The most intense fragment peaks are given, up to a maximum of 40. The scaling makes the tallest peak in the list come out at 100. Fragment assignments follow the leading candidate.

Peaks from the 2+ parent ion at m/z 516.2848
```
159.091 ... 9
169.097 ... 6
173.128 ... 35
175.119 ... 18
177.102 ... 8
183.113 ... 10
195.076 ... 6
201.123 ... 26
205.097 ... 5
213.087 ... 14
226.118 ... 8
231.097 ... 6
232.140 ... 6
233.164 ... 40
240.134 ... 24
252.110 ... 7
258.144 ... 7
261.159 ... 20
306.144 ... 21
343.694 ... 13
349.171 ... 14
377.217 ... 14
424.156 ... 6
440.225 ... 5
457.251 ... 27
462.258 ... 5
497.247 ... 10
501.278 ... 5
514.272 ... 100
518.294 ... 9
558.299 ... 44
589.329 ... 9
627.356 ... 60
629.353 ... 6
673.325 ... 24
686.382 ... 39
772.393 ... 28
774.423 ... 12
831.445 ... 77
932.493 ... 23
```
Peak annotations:
y(1): 175.119
y(2): 232.140
y(4): 457.251
y(5): 514.272
y(6): 627.356
y(7): 774.423
y(8): 831.445
y(9): 932.493
b(2): 201.123
b(3): 258.144
b(5): 518.294
y(4)-NH3: 440.225
y(5)-NH3: 497.247
b(2)-H2O: 183.113
b(3)-H2O: 240.134
a(2): 173.128
int. GF-CO: 177.102
int. GF: 205.097
int. PQ: 226.118
int. FL-CO: 233.164
int. FL: 261.159
int. TGF: 306.144
Best match: VTGFLGPQGR 99%
Mods: none
Formula: C46H74N14O13
Precursor error: -0.9 ppm
Intensity explained: 68%
Backbone bonds with an ion: 8 of 9
Protein's organism: Ruegeria pomeroyi
Precursor neutral mass: 1030.555 Da
Residues whose order the peaks leave open: P7-Q8

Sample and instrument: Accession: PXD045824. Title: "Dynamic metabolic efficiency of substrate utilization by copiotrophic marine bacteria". The study covers Alteromonas macleodii and Ruegeria pomeroyi DSS-3. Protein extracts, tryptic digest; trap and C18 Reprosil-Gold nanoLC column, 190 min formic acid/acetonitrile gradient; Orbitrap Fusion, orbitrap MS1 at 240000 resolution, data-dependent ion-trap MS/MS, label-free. Sample conditions: strain: DSS-3; material: cells; medium: acetate. The sample was digested using trypsin. The peptides were measured on Orbitrap Fusion.